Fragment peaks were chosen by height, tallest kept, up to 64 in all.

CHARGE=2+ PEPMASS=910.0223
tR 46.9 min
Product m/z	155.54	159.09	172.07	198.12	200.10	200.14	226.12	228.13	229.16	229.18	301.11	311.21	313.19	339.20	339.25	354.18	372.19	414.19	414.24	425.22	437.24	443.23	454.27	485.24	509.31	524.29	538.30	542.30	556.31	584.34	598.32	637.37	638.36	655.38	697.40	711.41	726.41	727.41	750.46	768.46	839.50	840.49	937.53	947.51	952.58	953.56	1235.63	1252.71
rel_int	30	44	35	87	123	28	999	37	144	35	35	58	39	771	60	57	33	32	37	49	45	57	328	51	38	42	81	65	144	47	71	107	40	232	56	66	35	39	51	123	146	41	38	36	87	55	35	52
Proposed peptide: GAAITAAVIALNADIPQLP
Estimated confidence: 0.99
Chemical formula: C82H139N21O25 | Theoretical neutral mass: 1818.0251 Da | Precursor error: +2.7 ppm | Explained intensity: 51% | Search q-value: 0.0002 | Residues the ladder does not order: G1-A3, N12-D14, P16-Q17, L18-P19
Fragment annotation:
| m/z | ion |
|---|---|
| 200.10 | b3 |
| 229.16 | y2 |
| 301.11 | internal NAD |
| 313.19 | b4 |
| 339.20 | y3-H2O |
| 414.24 | b5 |
| 437.24 | y4-NH3 |
| 454.27 | y4 |
| 538.30 | b7-H2O |
| 556.31 | b7 |
| 637.37 | b8-H2O |
| 655.38 | b8 |
| 750.46 | b9-H2O |
| 768.46 | b9 |
| 839.50 | b10 |
| 952.58 | b11 |
| 1252.71 | b14 |

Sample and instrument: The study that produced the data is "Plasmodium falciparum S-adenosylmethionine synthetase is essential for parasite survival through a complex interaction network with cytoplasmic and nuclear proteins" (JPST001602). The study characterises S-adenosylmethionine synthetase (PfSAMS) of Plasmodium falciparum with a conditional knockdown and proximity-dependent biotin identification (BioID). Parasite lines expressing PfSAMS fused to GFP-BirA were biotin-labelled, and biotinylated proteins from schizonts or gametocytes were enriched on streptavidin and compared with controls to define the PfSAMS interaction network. Sample conditions: organism: Plasmodium falciparum; strain: NF54; extract: streptavidin pull-down of biotinylated proteins; method: nanoLC-MS/MS Orbitrap Exploris 480 DDA positive mode. Digestion was done with trypsin. The experiment used HCD for fragmentation.